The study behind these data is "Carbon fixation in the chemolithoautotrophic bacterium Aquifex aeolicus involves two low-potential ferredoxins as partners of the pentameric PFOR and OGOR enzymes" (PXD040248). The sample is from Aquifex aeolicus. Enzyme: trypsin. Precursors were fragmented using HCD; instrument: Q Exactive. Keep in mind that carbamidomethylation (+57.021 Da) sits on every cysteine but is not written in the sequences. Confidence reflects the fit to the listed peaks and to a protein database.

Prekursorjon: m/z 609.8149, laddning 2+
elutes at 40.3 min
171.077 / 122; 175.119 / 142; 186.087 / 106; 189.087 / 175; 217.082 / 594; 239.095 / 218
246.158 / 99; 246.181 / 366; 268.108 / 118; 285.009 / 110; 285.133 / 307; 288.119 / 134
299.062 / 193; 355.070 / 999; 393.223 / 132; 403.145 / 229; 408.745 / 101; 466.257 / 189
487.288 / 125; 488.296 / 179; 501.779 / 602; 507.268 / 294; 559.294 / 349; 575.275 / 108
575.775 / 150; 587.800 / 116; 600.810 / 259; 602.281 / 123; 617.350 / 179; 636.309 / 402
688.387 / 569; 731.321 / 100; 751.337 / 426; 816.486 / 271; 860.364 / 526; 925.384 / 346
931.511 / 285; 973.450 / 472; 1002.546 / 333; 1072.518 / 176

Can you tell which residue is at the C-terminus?
That is lysine (K).

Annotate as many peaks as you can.
246.181: y2 +VK
617.350: y5 +EEI
688.387: y6 +A
816.486: y7 +K
408.745: y7++
931.511: y8 +D
466.257: y8++
1002.546: y9 +A
501.779: y9++
559.294: y10++ +D
217.082: b2 +TD
288.119: b3 +A
403.145: b4 +D
602.281: b6 +KA
731.321: b7 +E
860.364: b8 +E
973.450: b9 +I
1072.518: b10 +V
189.087: a2
600.810: precursor-H2O++

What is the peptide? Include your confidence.
1. TDADKAEEIVK, firm

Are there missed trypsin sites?
Missed cleavage count: 1; located after K5.

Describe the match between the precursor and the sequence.
The deviation from the calculated m/z of 609.8142 is +1.1 ppm.